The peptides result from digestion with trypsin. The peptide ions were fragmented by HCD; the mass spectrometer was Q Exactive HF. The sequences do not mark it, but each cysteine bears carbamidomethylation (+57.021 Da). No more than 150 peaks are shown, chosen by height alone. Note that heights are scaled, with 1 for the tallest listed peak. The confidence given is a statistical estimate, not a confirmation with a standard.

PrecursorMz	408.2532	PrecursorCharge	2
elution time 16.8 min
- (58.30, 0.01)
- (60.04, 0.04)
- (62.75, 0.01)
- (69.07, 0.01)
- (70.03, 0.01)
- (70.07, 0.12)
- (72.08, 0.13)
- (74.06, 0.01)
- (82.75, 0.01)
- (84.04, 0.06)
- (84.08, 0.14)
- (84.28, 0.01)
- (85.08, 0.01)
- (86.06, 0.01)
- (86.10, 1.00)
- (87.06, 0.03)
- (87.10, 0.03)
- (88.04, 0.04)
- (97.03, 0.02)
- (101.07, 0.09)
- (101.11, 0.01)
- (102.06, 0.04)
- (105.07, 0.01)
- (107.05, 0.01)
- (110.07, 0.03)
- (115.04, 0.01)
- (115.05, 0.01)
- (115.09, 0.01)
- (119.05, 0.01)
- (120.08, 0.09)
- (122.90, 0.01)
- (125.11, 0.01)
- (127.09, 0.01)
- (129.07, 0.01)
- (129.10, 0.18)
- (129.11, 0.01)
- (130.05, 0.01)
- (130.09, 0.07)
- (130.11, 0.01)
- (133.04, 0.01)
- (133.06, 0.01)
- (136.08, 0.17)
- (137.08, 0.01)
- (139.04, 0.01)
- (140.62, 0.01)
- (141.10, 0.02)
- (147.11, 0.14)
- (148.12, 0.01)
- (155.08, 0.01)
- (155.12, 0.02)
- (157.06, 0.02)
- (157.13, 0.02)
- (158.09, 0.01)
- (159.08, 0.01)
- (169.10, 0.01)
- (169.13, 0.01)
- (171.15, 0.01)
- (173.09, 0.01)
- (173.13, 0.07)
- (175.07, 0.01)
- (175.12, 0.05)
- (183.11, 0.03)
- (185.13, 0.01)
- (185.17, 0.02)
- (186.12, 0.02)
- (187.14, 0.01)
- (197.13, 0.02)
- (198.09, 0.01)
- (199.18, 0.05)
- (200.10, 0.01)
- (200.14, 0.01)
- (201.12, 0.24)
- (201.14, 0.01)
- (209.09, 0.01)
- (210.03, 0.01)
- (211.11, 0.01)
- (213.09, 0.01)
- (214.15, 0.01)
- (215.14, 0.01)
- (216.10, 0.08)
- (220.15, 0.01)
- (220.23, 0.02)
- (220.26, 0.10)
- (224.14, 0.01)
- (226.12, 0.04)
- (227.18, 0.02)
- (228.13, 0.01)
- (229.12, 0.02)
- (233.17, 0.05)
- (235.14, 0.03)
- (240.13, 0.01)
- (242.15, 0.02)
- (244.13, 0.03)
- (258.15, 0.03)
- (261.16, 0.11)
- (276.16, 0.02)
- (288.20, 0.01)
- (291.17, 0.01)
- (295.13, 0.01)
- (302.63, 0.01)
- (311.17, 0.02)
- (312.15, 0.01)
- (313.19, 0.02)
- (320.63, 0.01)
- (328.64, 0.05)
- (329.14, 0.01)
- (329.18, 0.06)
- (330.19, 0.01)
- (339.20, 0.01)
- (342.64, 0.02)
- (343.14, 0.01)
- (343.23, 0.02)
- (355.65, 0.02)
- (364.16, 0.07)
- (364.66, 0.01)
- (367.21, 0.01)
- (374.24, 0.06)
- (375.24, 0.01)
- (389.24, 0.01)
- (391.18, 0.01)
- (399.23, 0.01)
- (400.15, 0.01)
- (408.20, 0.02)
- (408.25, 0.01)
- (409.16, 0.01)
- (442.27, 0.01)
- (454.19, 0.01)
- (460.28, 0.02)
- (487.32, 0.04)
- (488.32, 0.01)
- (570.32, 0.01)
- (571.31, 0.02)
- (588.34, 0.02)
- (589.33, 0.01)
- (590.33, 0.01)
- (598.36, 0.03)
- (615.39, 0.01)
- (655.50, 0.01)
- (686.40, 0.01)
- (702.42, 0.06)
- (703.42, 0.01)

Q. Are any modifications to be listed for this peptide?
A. No modifications to list.

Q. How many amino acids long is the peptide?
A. 7 amino acid residues.

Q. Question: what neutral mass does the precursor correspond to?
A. By the relation M = (m/z − 1.00728) × 2, M is 814.492 Da.

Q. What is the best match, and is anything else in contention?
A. LSQLLNK
Posterior probability: 99%
Other candidates: none found

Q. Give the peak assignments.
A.
y1 147.11
y2 261.16
y3 374.24
y4 487.32
y5 615.39
y6 702.42
b2 201.12
b3 329.18
y1-H2O 129.10
y1-NH3 130.09
y2-NH3 244.13
y5-NH3 598.36
b2-H2O 183.11
b3-H2O 311.17
b3-NH3 312.15
a2 173.13
precursor 2+ 408.25
internal SQ-H2O 198.09
internal LL-CO 199.18
internal LN-CO 200.14
internal QL-CO 214.15
internal SQ 216.10
internal LL 227.18
internal LN 228.13
internal QL 242.15
Imm-S 60.04
Imm-Q-NH3 84.04
Imm-K-NH3 84.08
Imm-L/I 86.10
Imm-N 87.06
Imm-Q 101.07
Imm-K 101.11
Imm-K-NH3 iso1 85.08
Imm-L/I iso1 87.10
y1 iso1 148.12
b3 iso1 330.19
y3 iso1 375.24
y4 iso1 488.32
y6 iso1 703.42